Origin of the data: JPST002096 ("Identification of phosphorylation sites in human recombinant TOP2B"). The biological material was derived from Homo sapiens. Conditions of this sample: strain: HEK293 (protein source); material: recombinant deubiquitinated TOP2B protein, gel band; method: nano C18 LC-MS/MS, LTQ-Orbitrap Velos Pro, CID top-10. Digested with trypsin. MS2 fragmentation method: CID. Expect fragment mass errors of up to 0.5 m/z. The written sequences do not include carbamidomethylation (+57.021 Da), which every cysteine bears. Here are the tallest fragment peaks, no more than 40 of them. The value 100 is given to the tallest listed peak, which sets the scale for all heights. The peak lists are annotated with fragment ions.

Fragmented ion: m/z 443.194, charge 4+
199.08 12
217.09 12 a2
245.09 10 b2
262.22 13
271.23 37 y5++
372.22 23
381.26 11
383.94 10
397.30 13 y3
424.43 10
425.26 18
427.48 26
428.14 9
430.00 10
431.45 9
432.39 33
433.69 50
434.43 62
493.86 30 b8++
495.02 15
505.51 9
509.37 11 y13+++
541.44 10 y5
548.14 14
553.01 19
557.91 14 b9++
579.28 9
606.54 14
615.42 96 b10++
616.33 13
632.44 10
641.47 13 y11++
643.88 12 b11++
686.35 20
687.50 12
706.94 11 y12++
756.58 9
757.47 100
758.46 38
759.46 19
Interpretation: IMIMTDQDQDGSHIK plus a calcium ion in place of two protons (+37.947 Da), site not determined, probability 0.90
Measured neutral mass: 1768.747 Da